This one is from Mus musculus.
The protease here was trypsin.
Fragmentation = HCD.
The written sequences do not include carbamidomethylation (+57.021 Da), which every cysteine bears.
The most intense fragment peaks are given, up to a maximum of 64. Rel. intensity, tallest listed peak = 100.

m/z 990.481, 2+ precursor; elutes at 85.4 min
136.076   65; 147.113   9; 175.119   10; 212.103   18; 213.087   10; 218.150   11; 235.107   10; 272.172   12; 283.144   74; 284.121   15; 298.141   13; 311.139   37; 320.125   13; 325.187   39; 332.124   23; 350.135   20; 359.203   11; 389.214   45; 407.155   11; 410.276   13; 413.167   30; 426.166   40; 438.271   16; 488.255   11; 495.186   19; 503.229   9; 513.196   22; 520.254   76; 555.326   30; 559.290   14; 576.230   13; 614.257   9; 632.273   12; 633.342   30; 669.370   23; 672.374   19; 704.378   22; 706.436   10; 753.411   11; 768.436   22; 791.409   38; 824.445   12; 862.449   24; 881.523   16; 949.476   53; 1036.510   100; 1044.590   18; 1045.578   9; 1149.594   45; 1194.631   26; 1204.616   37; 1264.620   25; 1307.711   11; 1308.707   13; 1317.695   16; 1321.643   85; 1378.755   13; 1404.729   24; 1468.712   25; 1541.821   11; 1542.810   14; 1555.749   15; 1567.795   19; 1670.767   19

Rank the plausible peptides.
DPAEYSLCYIVNPVSPR
Posterior probability: 99%

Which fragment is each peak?
175.119 y1 | 272.172 y2 | 359.203 y3 | 555.326 y5 | 669.370 y6 | 768.436 y7 | 881.523 y8 | 1044.590 y9 | 1204.616 y10 | 1317.695 y11 | 1404.729 y12 | 1567.795 y13 | 213.087 b2 | 284.121 b3 | 413.167 b4 | 576.230 b5 | 298.141 int. PAE | 136.076 Y immonium

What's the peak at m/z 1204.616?
mz=1204.616; ion=y10; description=the last 10 residues (CYIVNPVSPR), charge 1+

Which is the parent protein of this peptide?
Zinc finger CCCH-type antiviral protein 1 (Zc3hav1, Q3UPF5), residues 578 to 594.

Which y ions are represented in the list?
y1, y2, y3, y5, y6, y7, y8, y9, y10, y11, y12 and y13.

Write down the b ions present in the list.
b2, b3, b4 and b5.